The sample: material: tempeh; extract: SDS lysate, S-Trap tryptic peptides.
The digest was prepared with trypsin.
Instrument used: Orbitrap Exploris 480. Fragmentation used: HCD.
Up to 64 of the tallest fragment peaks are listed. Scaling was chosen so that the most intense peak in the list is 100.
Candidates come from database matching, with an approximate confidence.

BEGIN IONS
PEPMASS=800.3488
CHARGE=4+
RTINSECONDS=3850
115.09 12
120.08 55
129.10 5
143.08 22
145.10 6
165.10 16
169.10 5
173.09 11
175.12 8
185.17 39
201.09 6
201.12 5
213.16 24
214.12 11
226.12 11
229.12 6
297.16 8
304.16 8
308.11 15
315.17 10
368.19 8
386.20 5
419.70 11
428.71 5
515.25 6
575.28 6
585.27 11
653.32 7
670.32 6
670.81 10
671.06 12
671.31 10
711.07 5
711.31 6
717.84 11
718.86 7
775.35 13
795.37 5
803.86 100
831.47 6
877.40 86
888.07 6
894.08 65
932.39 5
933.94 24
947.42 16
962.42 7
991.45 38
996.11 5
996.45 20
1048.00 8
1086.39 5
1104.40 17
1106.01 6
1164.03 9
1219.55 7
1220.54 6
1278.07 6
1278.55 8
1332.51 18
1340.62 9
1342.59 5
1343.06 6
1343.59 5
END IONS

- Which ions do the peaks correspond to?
  a(2) = 115.09 | immonium F = 120.08 | b(2) = 143.08 | AT-CO internal = 145.10 | AT internal = 173.09 | y(1) = 175.12 | AE internal = 201.09 | DL-CO internal = 201.12 | b(3) = 214.12 | DL internal = 229.12 | b(4)-H2O = 297.16 | y(2) = 304.16 | b(4) = 315.17 | b(5)-H2O = 368.19 | b(5) = 386.20 | b(6) = 515.25 | y(5) = 575.28 | y(15)+++ = 585.27 | y(11)++ = 653.32 | y(12)++ = 717.84 | y(13)++ = 775.35 | y(14)++ = 803.86 | y(7) = 831.47 | y(15)++ = 877.40 | y(16)++ = 933.94 | y(17)++ = 991.45 | y(18)++ = 1048.00 | b(11)-H2O = 1086.39 | b(11) = 1104.40 | y(21)++ = 1220.54 | b(13) = 1332.51

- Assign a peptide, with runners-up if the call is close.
  AAATAEEDDDDLDLFGDETEEDKKAAEER
P(correct): 99%

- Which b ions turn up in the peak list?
  b2, b3, b4, b5, b6, b11 and b13.

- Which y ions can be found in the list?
  y1, y2, y5, y7, y11, y12, y13, y14, y15, y16, y17, y18 and y21.

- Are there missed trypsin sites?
  2 left uncut: after K23 and K24.

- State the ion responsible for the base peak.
  That's y(14)++ at m/z 803.86, in other words the last 14 residues (GDETEEDKKAAEER), charge 2+.